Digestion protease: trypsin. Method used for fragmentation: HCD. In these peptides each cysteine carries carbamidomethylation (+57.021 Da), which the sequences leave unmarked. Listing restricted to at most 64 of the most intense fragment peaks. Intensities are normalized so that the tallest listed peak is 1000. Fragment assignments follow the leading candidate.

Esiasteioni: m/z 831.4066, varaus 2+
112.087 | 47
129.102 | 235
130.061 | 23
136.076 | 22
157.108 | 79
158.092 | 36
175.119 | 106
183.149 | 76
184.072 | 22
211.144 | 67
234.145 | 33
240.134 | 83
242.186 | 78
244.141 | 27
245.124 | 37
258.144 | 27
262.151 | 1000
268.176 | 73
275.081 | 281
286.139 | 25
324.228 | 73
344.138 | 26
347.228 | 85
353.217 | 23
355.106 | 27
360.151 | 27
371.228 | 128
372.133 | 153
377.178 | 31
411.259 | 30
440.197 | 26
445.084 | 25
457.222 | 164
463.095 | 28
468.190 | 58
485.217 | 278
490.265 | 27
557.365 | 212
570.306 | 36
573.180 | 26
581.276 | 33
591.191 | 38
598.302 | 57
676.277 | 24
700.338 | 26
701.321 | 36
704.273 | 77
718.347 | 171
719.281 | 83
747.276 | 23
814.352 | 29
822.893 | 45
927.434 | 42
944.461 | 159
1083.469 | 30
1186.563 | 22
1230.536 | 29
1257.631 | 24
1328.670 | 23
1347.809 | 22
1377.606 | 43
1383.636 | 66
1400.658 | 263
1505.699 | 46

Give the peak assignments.
112.09 Imm-R-NH3; 136.08 Imm-Y; 157.11 y(1)-H2O; 158.09 y(1)-NH3; 175.12 y(1); 244.14 y(2)-H2O; 245.12 y(2)-NH3; 262.15 y(2); 268.18 b(2)-NH3; 360.15 y(3)-NH3; 377.18 y(3); 700.34 y(6)-H2O; 701.32 y(6)-NH3; 718.35 y(6); 822.89 precursor-NH3++; 927.43 b(7)-NH3; 944.46 b(7); 1083.47 y(9); 1186.56 b(9); 1230.54 y(10); 1377.61 y(11); 1383.64 b(11)-NH3; 1400.66 b(11); 1505.70 y(12)

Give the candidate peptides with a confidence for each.
RKFFYSDQNVDSR
Certainty: confident, 99%

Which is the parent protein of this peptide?
Talin-1 (TLN1, Q9Y490), residues 195 to 207; number of other genes with the same peptide: 1.

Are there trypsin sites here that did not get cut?
Yes, 2; the enzyme did not cut after R1 and K2.

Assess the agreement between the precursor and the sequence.
The deviation from the calculated m/z of 831.4052 is +1.7 ppm.

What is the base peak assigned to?
The annotation at m/z 262.151 is y(2), which stands for the last 2 residues (SR), charge 1+.